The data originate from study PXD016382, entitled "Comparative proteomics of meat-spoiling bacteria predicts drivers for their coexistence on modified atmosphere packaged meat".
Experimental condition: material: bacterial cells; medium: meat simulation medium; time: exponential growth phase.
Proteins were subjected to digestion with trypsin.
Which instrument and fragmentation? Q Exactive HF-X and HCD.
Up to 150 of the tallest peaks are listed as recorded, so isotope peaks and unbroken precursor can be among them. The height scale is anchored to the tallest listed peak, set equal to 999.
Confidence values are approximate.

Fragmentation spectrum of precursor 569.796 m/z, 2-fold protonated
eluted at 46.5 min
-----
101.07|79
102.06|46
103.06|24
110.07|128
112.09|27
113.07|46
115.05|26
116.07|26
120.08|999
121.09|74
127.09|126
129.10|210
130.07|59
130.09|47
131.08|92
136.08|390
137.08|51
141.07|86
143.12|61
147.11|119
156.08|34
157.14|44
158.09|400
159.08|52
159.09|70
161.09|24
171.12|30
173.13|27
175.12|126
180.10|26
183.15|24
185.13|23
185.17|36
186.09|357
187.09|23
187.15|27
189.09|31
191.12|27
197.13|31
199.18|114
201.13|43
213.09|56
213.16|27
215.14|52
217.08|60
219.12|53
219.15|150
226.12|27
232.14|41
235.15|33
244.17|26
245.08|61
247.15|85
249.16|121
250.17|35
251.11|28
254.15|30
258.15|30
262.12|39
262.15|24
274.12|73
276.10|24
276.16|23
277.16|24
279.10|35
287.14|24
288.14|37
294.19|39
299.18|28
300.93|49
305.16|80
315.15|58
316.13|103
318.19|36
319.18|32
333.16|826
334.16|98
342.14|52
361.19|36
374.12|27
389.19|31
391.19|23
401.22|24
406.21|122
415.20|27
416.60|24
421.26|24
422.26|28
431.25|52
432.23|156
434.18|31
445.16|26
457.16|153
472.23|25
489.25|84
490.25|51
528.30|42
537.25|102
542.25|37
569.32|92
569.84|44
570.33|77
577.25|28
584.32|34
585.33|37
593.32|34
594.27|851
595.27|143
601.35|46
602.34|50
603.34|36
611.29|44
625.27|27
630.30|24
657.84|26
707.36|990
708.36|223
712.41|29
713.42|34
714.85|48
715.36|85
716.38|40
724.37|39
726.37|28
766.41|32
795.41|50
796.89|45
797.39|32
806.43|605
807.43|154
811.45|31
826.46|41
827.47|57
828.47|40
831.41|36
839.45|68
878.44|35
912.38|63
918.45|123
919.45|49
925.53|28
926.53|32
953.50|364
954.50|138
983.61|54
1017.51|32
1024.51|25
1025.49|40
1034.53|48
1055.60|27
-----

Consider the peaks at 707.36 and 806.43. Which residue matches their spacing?
The gap amounts to 99.07; the matching residue is valine (V) at residue mass 99.07.

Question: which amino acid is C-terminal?
Arginine, symbol R.

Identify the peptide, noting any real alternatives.
NAFVLGMSSGR
How sure: confident

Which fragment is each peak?
* 112.09 = imm. R-NH3
* 120.08 = imm. F
* 121.09 = imm. F 13C
* 143.12 = internal LG-CO
* 158.09 = a2
* 171.12 = internal LG
* 175.12 = y1
* 185.17 = internal VL-CO
* 186.09 = b2
* 187.09 = b2 13C
* 191.12 = internal AF-CO
* 213.16 = internal VL
* 219.12 = internal AF
* 219.15 = internal FV-CO
* 232.14 = y2
* 247.15 = internal FV
* 276.10 = internal GMS
* 305.16 = a3
* 315.15 = b3-H2O
* 316.13 = b3-NH3
* 318.19 = internal AFV
* 319.18 = y3
* 333.16 = b3
* 334.16 = b3 13C
* 389.19 = y4-NH3
* 401.22 = internal VLGM
* 406.21 = y4
* 415.20 = b4-NH3
* 432.23 = b4
* 537.25 = y5
* 577.25 = y6-NH3
* 584.32 = b6-H2O
* 594.27 = y6
* 595.27 = y6 13C
* 602.34 = b6
* 603.34 = b6 13C
* 707.36 = y7
* 708.36 = y7 13C
* 806.43 = y8
* 807.43 = y8 13C
* 953.50 = y9
* 954.50 = y9 13C